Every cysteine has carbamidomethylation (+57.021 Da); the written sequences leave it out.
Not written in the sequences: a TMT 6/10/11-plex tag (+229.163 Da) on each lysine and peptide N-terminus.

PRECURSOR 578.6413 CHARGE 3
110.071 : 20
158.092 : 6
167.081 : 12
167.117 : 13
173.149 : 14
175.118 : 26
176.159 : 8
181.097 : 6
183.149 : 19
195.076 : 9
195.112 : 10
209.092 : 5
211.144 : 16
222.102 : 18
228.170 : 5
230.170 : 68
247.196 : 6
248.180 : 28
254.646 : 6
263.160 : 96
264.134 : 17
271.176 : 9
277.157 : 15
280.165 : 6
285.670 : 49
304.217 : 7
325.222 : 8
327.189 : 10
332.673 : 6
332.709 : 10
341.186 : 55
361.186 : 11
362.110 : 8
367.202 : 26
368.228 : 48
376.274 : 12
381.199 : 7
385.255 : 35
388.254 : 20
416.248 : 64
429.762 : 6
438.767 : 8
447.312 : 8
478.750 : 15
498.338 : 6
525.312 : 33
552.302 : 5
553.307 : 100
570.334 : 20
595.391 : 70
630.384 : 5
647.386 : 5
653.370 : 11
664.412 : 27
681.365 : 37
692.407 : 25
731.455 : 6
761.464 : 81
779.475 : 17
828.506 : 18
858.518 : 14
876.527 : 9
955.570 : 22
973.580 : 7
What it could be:
#1 WHQPPPS[Phospho]PLPLR (99%)
PTMs: phosphorylation on S7; Precursor mass error: +0.2 ppm; Matched intensity: 64%; Backbone bonds with an ion: 8 of 11; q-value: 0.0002; Protein: Male-specific lethal 1 homolog (MSL1, Q68DK7); Protein positions: 436-447; Protein's organism: Homo sapiens
Matched peaks:
- y1, 175.118
- y3, 385.255
- y4, 498.338
- y5, 595.391
- y8²⁺, 478.750
- b1, 416.248
- b2, 553.307
- b2²⁺, 277.157
- b3, 681.365
- b3²⁺, 341.186
- y1-NH3, 158.092
- y2-NH3, 271.176
- y3-NH3, 368.228
- y6-H3PO4, 664.412
- y6-H3PO4²⁺, 332.709
- y7-H3PO4, 761.464
- y8-H3PO4, 858.518
- y8-H3PO4²⁺, 429.762
- y9-H3PO4, 955.570
- b3-NH3²⁺, 332.673
- b4-NH3²⁺, 381.199
- a1, 388.254
- a2, 525.312
- a3, 653.370
- int(PP-CO), 167.117
- int(PL-CO), 183.149
- int(PP), 195.112
- int(PL), 211.144
- int(PPS[Phospho]), 362.110
- imm(H), 110.071
- tag ion, 230.170

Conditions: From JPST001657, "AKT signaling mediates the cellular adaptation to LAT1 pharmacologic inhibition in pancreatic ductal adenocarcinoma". Sample from Homo sapiens. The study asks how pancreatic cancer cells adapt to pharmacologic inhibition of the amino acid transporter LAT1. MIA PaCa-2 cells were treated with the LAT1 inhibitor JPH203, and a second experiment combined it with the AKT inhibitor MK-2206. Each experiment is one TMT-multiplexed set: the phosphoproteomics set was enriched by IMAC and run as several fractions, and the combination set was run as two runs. The proteins had been digested by trypsin. The instrument in this experiment was Q Exactive.